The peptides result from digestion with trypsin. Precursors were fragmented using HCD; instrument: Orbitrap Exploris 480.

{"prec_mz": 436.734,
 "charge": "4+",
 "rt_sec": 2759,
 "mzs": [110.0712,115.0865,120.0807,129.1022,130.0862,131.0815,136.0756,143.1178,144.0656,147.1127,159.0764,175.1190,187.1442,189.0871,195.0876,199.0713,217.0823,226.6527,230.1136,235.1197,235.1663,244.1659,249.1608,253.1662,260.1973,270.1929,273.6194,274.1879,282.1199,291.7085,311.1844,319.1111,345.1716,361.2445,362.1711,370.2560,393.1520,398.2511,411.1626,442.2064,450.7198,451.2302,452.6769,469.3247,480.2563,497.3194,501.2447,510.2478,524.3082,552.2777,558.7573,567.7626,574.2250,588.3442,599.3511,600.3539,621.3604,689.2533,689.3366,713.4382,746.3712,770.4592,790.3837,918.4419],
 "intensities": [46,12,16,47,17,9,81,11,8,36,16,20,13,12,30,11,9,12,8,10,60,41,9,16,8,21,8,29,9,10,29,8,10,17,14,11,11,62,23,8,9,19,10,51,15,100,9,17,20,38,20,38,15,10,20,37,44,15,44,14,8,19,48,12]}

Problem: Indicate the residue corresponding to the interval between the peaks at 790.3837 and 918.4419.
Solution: The residue matching the gap of 128.0582 is glutamine (Q), residue mass 128.0586.

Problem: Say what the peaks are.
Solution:
  451.2302 y3 +FRE
  552.2777 y4 +T
  689.3366 y5 +H
  345.1716 y5++
  790.3837 y6 +T
  918.4419 y7 +Q
  510.2478 y8++ +T
  567.7626 y9++ +D
  270.1929 b2 +LR
  398.2511 b3 +Q
  497.3194 b4 +V
  249.1608 b4++
  450.7198 y7-H2O++
  501.2447 y8-H2O++
  558.7573 y9-H2O++
  253.1662 b2-NH3
  370.2560 a3
  469.3247 a4
  110.0712 H immonium
  120.0807 F immonium

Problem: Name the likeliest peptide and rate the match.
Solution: LRQVIDTQTHTFRE
Match probability: 0.99

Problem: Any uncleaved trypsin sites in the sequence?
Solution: Number missed: 2, directly after R2 and R13.

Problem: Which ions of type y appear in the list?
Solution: y3, y4, y5, y6, y7, y8 and y9.